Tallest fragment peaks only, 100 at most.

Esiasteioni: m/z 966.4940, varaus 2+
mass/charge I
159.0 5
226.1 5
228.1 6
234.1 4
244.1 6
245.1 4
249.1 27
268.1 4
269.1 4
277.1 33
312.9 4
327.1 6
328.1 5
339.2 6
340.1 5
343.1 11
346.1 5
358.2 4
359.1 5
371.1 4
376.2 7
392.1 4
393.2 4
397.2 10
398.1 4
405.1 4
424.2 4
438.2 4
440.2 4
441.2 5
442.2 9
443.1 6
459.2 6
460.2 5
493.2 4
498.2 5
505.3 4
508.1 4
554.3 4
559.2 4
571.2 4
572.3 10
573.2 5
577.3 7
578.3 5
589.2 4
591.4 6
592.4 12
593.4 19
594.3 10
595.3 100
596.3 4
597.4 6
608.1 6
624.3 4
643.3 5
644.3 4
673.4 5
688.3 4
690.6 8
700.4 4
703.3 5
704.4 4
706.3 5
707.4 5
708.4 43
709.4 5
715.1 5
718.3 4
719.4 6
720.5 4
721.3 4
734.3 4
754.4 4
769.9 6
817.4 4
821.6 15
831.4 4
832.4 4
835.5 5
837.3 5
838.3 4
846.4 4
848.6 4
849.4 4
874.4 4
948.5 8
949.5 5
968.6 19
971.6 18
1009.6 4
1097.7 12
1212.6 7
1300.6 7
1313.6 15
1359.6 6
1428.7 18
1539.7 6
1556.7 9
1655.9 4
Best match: YLVQDTDEFILPTGANK[+8.0142]
ID confidence: 99%
Modified residues: a heavy SILAC label on K17 | Formula: C81[13C]6H134N18[15N]2O29 | Mass error: -1.7 ppm | Intensity explained: 48% | Bond coverage: 13 of 16 | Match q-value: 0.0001 | Neutral mass: 1930.973 Da | Order taken from the database: Y1-L2, G14-A15, N16-K17
Peak assignments: a2 (249.1) | y2 (269.1) | b2 (277.1) | b3-H2O (358.2) | b3 (376.2) | y4 (397.2) | y5 (498.2) | y6-H2O (577.3) | a5 (591.4) | y6 (595.3) | y6 iso1 (596.3) | b6-NH3 (703.3) | y7 (708.4) | y7 iso1 (709.4) | b7-H2O (817.4) | y8 (821.6) | b7 (835.5) | y9 (968.6) | y10 (1097.7) | y11 (1212.6) | y12 (1313.6) | y13 (1428.7) | y14-NH3 (1539.7) | y14 (1556.7) | y15 (1655.9)

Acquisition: The biological material was derived from Homo sapiens. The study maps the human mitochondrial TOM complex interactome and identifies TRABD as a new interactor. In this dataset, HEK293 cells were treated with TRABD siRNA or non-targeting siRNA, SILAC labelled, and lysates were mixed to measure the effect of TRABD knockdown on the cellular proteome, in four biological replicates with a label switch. Sample conditions: strain: HEK293 Flp-In T-REx; material: whole cell lysate; medium: SILAC DMEM high glucose with 10% dialyzed FBS; time: 72 h after siRNA transfection; silac mix: TRABD siRNA versus non-targeting siRNA. Proteins were digested with trypsin. The measurements used Orbitrap Ascend as the mass spectrometer and HCD for fragmentation. Expect fragment mass errors of up to 0.5 m/z.